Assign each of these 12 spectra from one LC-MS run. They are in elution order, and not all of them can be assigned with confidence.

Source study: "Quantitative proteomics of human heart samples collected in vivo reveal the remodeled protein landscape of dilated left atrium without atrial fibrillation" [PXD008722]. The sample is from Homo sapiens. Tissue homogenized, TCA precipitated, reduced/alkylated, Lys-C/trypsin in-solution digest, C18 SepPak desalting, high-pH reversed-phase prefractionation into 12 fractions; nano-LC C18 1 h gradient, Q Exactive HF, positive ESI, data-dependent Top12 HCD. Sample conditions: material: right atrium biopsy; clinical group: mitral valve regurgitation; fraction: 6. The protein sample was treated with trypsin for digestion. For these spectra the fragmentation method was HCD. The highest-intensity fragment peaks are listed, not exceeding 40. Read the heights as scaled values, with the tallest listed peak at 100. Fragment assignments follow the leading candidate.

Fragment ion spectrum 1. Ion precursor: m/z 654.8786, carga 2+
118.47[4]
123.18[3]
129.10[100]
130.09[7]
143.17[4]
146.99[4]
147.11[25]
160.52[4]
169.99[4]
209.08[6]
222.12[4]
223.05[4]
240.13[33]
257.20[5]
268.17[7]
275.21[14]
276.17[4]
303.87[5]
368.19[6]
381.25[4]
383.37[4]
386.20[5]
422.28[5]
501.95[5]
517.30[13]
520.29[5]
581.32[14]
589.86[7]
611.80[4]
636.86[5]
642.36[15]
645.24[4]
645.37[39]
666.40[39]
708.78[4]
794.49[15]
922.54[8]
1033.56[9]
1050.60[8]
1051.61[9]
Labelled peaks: 129.10 [y1-H2O], 130.09 [y1-NH3], 147.11 [y1], 240.13 [b2-H2O], 257.20 [y2-H2O], 275.21 [y2], 276.17 [int FK], 368.19 [b3-H2O], 386.20 [b3], 422.28 [y3], 517.30 [y8-NH3(2+)], 520.29 [int KPFF], 581.32 [b9(2+)], 589.86 [y9(2+)], 642.36 [b5], 645.37 [p-H2O(2+)], 666.40 [y5], 794.49 [y6], 922.54 [y7], 1033.56 [b8], 1050.60 [y8], 1051.61 [y8+i]
Peptide: EKQQKPFFKK at M+1
Confidence: almost certain, 99%

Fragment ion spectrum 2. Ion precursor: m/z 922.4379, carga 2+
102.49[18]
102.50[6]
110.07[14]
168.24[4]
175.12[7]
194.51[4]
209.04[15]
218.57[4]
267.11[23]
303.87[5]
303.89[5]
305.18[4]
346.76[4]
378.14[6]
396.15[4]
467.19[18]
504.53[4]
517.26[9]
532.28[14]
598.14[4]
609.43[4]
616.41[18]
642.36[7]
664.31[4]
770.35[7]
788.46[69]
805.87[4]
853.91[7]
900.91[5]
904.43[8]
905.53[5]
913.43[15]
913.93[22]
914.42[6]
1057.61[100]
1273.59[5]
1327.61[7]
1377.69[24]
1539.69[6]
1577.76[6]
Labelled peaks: 110.07 [H immonium], 267.11 [b2], 305.18 [y3], 378.14 [b3-H2O], 396.15 [b3], 467.19 [b4], 517.26 [y5], 664.31 [b12(2+)], 770.35 [b14(2+)], 805.87 [b15(2+)], 853.91 [y16(2+)], 913.43 [p-H2O(2+)], 913.93 [p-NH3(2+)], 914.42 [b8], 1327.61 [b12], 1377.69 [y13], 1539.69 [b14], 1577.76 [y15]
Peptide: HEEAPGHRPTTNPN[Deamidated]ASK
Confidence: almost certain, 98%

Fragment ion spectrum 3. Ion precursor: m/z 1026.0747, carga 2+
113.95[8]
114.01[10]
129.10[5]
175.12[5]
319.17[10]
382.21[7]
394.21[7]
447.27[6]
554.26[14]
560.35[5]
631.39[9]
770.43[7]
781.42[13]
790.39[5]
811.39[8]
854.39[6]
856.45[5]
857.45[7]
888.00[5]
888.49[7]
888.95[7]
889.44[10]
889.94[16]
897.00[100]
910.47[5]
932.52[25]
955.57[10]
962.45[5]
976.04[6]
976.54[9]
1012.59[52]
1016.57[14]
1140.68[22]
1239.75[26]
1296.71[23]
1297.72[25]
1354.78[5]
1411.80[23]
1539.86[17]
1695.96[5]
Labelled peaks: 175.12 [y1], 319.17 [y3], 382.21 [int PGVQ], 394.21 [b5-H2O], 447.27 [y4], 554.26 [int PGVQGD], 560.35 [y5], 631.39 [y6], 770.43 [y15(2+)], 811.39 [b9], 888.00 [y18-H2O(2+)], 888.49 [y18-NH3(2+)], 897.00 [y18(2+)], 910.47 [b10], 932.52 [y19(2+)], 955.57 [y9], 976.04 [y20(2+)], 976.54 [y20(2+)+i], 1012.59 [y10], 1016.57 [p-H2O(2+)], 1140.68 [y11], 1239.75 [y12], 1354.78 [y13], 1411.80 [y14], 1539.86 [y15], 1695.96 [y17]
Peptide: VSAPGVQGDVKGPQVALKGSR at M+1
Confidence: almost certain, 99%

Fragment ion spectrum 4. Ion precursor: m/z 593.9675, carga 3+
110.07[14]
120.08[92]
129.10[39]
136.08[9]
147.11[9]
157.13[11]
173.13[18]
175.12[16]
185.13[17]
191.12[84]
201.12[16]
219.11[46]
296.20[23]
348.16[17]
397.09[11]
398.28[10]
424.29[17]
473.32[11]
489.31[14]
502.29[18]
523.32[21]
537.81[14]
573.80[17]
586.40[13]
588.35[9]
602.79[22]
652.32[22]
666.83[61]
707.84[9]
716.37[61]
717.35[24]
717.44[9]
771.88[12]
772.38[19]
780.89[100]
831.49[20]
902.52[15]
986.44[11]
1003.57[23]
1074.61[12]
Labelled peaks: 120.08 [F immonium], 129.10 [y1-H2O], 147.11 [y1], 191.12 [a2], 219.11 [b2], 348.16 [b3], 489.31 [y4], 573.80 [y9(2+)], 666.83 [y10(2+)], 716.37 [y11(2+)], 771.88 [y12-H2O(2+)], 772.38 [y12-NH3(2+)], 780.89 [y12(2+)]
Peptide: AFEVWQEREDSVRK at M+1
Confidence: highly likely, 90%

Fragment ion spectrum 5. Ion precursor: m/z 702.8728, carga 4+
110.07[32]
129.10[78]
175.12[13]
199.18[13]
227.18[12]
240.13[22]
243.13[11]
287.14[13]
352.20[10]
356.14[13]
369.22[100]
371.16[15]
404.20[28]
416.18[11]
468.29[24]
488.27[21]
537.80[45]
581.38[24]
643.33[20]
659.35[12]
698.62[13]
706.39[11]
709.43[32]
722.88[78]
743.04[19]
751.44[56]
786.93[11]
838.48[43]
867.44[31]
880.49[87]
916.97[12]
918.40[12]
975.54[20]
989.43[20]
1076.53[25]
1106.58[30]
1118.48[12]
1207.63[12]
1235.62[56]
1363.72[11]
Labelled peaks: 110.07 [H immonium], 175.12 [y1], 199.18 [a2], 227.18 [b2], 352.20 [y3-NH3], 356.14 [int EPE], 369.22 [y3], 371.16 [int PASD], 468.29 [y4], 488.27 [y8(2+)], 537.80 [y9(2+)], 581.38 [y5], 643.33 [y17(3+)], 709.43 [y6], 722.88 [y13(2+)], 743.04 [b20(3+)], 751.44 [b7], 786.93 [y14(2+)], 838.48 [y7], 867.44 [b16(2+)], 880.49 [b8], 916.97 [b17(2+)], 975.54 [y8], 1106.58 [b10], 1207.63 [a11], 1235.62 [b11], 1363.72 [b12]
Peptide: LLVRGPDEPEEKPASDVHEQLVPPR at M+1
Confidence: almost certain, 99%

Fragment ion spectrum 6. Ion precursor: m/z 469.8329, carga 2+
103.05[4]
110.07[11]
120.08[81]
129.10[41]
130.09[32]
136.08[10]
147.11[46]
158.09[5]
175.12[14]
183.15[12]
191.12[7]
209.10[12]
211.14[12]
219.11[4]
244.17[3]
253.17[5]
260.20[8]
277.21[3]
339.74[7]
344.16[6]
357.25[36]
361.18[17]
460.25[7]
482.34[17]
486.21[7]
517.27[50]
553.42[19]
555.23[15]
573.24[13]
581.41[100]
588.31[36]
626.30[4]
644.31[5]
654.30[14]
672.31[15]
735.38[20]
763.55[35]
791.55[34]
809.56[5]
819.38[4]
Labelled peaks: 129.10 [y1-H2O], 130.09 [y1-NH3], 147.11 [y1], 253.17 [b2-NH3], 260.20 [y2], 339.74 [b6(2+)], 357.25 [y3], 482.34 [b4], 553.42 [a5], 581.41 [b5], 763.55 [a7], 791.55 [b7]
Peptide: LRIVVPLK at M+1
Confidence: almost certain, 98%

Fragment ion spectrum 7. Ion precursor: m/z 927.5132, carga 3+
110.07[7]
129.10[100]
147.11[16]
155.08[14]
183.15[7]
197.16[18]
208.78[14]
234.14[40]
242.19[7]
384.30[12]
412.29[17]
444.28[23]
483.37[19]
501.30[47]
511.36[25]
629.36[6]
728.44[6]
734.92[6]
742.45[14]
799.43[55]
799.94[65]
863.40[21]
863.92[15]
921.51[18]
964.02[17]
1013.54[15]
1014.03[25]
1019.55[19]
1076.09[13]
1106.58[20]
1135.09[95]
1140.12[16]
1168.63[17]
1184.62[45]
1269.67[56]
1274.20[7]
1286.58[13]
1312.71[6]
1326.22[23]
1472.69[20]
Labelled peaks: 129.10 [y1-H2O], 147.11 [y1], 155.08 [int GP], 234.14 [y2], 242.19 [b2], 384.30 [a4], 412.29 [b4], 444.28 [y4], 483.37 [a5], 501.30 [y5], 511.36 [b5], 629.36 [y6], 734.92 [y14(2+)], 742.45 [y7], 921.51 [p-NH3(3+)], 1013.54 [y19(2+)], 1019.55 [b19(2+)], 1076.09 [b20(2+)], 1106.58 [y20(2+)], 1135.09 [y21(2+)], 1140.12 [b21(2+)], 1168.63 [b22(2+)], 1184.62 [y22(2+)], 1269.67 [y24(2+)], 1326.22 [y25(2+)]
Peptide: KLGLVGWVQNTDRGTVQGQLQGPISK at M+1
Confidence: almost certain, 99%

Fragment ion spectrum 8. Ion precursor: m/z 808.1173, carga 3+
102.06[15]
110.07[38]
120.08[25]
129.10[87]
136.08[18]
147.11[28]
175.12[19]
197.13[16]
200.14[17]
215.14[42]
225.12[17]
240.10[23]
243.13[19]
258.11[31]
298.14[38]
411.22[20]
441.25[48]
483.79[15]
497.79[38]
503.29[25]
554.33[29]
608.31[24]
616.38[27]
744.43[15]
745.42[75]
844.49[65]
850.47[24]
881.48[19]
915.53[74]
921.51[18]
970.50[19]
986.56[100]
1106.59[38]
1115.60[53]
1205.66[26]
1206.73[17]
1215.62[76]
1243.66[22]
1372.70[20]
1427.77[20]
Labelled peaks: 102.06 [E immonium], 110.07 [H immonium], 120.08 [F immonium], 129.10 [y1-H2O], 147.11 [y1], 441.25 [b8(2+)], 497.79 [b9(2+)], 554.33 [b10(2+)], 608.31 [y10(2+)], 744.43 [b7], 850.47 [y7], 881.48 [b8], 970.50 [y8-NH3], 1206.73 [b11], 1215.62 [y10], 1427.77 [y12]
Peptide: KLSVSTQHILVPMHFNLELSK at M+1
Confidence: highly likely, 90%

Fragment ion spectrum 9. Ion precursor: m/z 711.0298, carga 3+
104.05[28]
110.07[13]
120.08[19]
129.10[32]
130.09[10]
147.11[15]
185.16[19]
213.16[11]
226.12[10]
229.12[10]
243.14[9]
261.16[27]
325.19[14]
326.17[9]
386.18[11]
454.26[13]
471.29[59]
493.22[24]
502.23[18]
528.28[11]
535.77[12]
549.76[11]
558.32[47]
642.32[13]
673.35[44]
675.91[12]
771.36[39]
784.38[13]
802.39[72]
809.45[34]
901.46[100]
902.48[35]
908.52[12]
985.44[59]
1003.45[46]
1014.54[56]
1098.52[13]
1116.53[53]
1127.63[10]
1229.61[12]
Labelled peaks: 104.05 [M immonium], 129.10 [y1-H2O], 130.09 [y1-NH3], 147.11 [y1], 185.16 [int IV-CO], 213.16 [int IV], 226.12 [b2-NH3], 229.12 [int DI], 243.14 [b2], 261.16 [y2], 325.19 [int PLN], 386.18 [b7(2+)], 454.26 [y4-NH3], 471.29 [y4], 493.22 [b9-H2O(2+)], 502.23 [b9(2+)], 528.28 [b5], 549.76 [b10-H2O(2+)], 558.32 [y5], 642.32 [b6], 673.35 [y6], 771.36 [b7], 784.38 [y7-H2O], 802.39 [y7], 901.46 [y8], 985.44 [b9-H2O], 1003.45 [b9], 1014.54 [y9], 1098.52 [b10-H2O], 1116.53 [b10], 1127.63 [y10], 1229.61 [b11]
Peptide: NKGDINEMTIIVEDSPLNK at M+1
Confidence: almost certain, 99%

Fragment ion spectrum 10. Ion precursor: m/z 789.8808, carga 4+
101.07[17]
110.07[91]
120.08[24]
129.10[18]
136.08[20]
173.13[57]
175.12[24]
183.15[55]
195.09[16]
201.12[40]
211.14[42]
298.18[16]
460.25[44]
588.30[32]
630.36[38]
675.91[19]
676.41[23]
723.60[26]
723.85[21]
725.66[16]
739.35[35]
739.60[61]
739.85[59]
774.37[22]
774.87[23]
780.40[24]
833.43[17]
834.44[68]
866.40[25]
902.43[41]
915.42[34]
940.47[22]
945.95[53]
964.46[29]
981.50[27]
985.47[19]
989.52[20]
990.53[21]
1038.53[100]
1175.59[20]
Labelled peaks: 101.07 [Q immonium], 110.07 [H immonium], 120.08 [F immonium], 173.13 [a2], 175.12 [y1], 183.15 [int PL-CO], 195.09 [int GH], 201.12 [b2], 211.14 [int PL], 298.18 [b3], 460.25 [y4], 588.30 [y11(2+)], 630.36 [y6], 725.66 [y21(3+)], 739.35 [y28(4+)], 739.60 [y28(4+)+i], 739.85 [y28(4+)+2i], 774.37 [y15(2+)], 774.87 [y15(2+)+i], 834.44 [y8], 866.40 [y25(3+)], 902.43 [y18(2+)], 915.42 [y26(3+)], 945.95 [y19(2+)], 985.47 [y28(3+)], 1038.53 [y10], 1175.59 [y11]
Peptide: ISPLFGHLDM[Oxidation]HSGAQSGPMHGFGFGLPTSR at M+2
Confidence: highly likely, 90%

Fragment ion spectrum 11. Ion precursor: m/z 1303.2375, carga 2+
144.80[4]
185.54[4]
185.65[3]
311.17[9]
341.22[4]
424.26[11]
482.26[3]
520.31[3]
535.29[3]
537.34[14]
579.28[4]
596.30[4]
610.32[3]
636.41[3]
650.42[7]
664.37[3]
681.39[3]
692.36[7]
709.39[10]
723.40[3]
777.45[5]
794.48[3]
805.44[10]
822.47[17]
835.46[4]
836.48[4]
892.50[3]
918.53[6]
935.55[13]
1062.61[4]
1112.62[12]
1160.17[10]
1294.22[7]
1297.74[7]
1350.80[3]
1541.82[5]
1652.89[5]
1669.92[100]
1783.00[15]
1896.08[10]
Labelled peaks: 311.17 [int PVN], 341.22 [int NLL], 424.26 [int PVNL], 482.26 [b5], 535.29 [y4], 537.34 [int PVNLL], 579.28 [b6-NH3], 596.30 [b6], 650.42 [int PVNLLI], 681.39 [a7], 692.36 [b7-NH3], 709.39 [b7], 794.48 [a8], 805.44 [b8-NH3], 822.47 [b8], 835.46 [y14(2+)], 918.53 [b9-NH3], 935.55 [b9], 1112.62 [y9], 1160.17 [y20(2+)], 1294.22 [p-NH3(2+)], 1297.74 [y11], 1652.89 [y14-NH3], 1669.92 [y14], 1783.00 [y15], 1896.08 [y16]
Peptide: VGEPVNLLIPFQGKPRPQVTWTK at M+1
Confidence: highly likely, 90%

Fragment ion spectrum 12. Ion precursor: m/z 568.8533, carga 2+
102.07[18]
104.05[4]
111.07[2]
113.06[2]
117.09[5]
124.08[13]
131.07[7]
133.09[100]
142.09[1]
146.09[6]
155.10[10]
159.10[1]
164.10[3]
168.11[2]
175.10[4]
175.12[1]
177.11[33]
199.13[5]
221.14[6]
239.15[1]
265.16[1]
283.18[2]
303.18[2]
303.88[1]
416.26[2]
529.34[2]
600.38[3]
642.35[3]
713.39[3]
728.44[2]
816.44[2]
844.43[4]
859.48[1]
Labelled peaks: 175.12 [y1], 303.18 [y2], 416.26 [y3], 529.34 [y4], 728.44 [y6]
Peptide: LHRAQIIQR at M+2
Confidence: more likely than not, 80%
Alternative assignments: another sequence or form - less likely, 20%